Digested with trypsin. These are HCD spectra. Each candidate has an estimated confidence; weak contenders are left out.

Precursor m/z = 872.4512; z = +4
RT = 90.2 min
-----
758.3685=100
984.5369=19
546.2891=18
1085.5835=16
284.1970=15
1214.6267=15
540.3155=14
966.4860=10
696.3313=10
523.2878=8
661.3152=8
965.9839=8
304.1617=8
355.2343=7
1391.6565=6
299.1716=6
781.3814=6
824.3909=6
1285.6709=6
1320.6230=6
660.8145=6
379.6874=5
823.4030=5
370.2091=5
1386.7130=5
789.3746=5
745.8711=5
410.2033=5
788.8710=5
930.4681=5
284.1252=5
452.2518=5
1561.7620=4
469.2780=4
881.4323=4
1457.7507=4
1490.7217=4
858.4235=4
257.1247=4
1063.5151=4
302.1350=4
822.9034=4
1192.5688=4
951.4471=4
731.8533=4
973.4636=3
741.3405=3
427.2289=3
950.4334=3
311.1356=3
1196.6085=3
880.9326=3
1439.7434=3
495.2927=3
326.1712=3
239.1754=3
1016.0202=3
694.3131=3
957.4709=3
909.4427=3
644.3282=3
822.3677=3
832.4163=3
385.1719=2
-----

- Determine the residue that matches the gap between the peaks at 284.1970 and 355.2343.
  Observed difference: 71.0373. Matching residue: alanine (A). Residue mass: 71.0371.

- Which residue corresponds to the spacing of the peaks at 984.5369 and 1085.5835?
  The observed gap, 101.0466, agrees with the residue mass of threonine (T), 101.0477.

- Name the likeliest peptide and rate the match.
  AVIANAPSSDAHVQQLEQAVATAETLIPDLEER
Assignment confidence: 0.99

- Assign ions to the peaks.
  y2 = 304.1617, y4 = 546.2891, y5 = 661.3152, y6 = 758.3685, y6^2 = 379.6874, y8 = 984.5369, y9 = 1085.5835, y10 = 1214.6267, y11 = 1285.6709, y12 = 1386.7130, y13 = 1457.7507, b3 = 284.1970, b4 = 355.2343, b5 = 469.2780, b6 = 540.3155, b18^2 = 930.4681, b19^2 = 965.9839, y6-17 = 741.3405, y7-18^2 = 427.2289, y10-18 = 1196.6085, y13-18 = 1439.7434, b5-17 = 452.2518, b6-17 = 523.2878, b19-17^2 = 957.4709, int(QQ) = 257.1247, int(TAE-18) = 284.1252, int(IAN) = 299.1716, int(TAE) = 302.1350, int(IPD) = 326.1712, int(QQL) = 370.2091, b19^2 isotope = 966.4860

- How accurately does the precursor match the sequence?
  Calc. m/z 872.4482, error +3.4 ppm.

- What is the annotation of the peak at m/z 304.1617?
  What appears at m/z 304.1617 is y2, namely the last 2 residues (ER), charge 1+.

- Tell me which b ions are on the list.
  b3, b4, b5, b6, b18 and b19.